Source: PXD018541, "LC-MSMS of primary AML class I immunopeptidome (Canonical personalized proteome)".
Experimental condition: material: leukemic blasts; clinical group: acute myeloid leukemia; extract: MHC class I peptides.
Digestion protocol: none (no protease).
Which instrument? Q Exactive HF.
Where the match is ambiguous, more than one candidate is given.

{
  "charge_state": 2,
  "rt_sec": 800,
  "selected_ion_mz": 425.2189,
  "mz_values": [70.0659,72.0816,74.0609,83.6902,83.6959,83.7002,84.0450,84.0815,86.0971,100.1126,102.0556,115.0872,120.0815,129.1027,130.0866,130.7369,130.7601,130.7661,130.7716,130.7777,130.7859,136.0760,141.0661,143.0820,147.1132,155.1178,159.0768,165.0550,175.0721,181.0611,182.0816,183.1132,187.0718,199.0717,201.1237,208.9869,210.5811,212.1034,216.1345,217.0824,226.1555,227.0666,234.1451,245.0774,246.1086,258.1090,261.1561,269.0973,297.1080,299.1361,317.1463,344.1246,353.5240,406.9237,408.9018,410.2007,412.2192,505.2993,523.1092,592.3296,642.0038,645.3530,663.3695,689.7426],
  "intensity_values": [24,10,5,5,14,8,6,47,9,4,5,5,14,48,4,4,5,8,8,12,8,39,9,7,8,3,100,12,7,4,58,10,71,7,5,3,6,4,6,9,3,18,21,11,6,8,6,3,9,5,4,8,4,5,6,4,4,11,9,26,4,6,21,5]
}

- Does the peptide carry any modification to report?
  No reportable modification.

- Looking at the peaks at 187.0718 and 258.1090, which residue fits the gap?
  Observed difference: 71.0372. Matching residue: alanine (A). Residue mass: 71.0371.

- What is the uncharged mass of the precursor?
  It comes to 848.423 Da, via (m/z − 1.00728) × 2.

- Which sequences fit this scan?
  DAASGTISK (very strong)

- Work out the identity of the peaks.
  y1 147.1132
y2 234.1451
y5 505.2993
y6 592.3296
y7 663.3695
b2 187.0718
b3 258.1090
y1-H2O 129.1027
y1-NH3 130.0866
y2-H2O 216.1345
y7-H2O 645.3530
a2 159.0768
internal SGT 246.1086
internal ASGT 317.1463
imm(T) 74.0609
imm(K-NH3) 84.0815
imm(L/I) 86.0971

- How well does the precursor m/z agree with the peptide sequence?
  Calculated m/z 425.2193 implies an error of -0.8 ppm.

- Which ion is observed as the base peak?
  mz=159.0768; ion=a2; description=the first 2 residues (DA), charge 1+, minus CO

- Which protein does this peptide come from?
  DNA methyltransferase 1-associated protein 1 (DMAP1, Q9NPF5), residues 19 to 27.

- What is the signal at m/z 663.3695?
  Assignment for m/z 663.3695: y7, i.e. the last 7 residues (ASGTISK), charge 1+.